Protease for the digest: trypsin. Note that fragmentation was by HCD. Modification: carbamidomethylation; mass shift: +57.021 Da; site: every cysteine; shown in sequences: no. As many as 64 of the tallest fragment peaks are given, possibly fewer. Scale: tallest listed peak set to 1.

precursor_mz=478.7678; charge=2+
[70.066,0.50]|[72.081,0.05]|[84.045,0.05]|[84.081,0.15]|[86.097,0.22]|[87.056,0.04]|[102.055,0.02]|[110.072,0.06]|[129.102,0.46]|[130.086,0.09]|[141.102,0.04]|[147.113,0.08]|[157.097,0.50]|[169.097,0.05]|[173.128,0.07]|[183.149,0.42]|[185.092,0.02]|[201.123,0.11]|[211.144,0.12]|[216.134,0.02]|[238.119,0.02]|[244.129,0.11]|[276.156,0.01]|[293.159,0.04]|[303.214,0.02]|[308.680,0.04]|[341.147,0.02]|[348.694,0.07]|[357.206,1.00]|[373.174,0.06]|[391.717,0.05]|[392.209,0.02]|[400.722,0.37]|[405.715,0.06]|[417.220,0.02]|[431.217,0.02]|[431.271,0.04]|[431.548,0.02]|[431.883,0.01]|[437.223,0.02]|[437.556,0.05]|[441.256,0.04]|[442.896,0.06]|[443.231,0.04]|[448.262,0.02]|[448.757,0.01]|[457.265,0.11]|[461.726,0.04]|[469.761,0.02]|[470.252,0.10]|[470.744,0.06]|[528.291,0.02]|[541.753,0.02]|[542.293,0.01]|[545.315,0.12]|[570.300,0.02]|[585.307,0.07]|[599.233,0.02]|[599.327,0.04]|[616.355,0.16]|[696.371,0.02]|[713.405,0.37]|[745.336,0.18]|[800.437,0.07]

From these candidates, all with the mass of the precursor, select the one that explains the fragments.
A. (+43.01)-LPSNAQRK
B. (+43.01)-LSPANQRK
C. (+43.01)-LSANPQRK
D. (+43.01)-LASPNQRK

The peptide is (+43.01)-LSPANQRK (B). Matched b and y ions per candidate: 9 for A, 13 for B, 10 for C and 8 for D.

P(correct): 99%
Peak labels:
m/z 70.066: immonium P
m/z 84.045: immonium Q-NH3
m/z 84.081: immonium K-NH3
m/z 86.097: immonium L/I
m/z 87.056: immonium N
m/z 129.102: a1
m/z 130.086: y1-NH3
m/z 141.102: int PA-CO
m/z 147.113: y1
m/z 157.097: b1
m/z 169.097: int PA
m/z 185.092: int SP
m/z 216.134: a2
m/z 244.129: b2
m/z 303.214: y2
m/z 308.680: y5²⁺
m/z 348.694: y6-NH3²⁺
m/z 357.206: y6²⁺
m/z 391.717: y7-H2O²⁺
m/z 392.209: y7-NH3²⁺
m/z 400.722: y7²⁺
m/z 405.715: b7²⁺
m/z 431.271: y3
m/z 469.761: precursor-H2O²⁺
m/z 470.252: precursor-NH3²⁺
m/z 528.291: y4-NH3
m/z 545.315: y4
m/z 599.327: y5-NH3
m/z 616.355: y5
m/z 713.405: y6
m/z 800.437: y7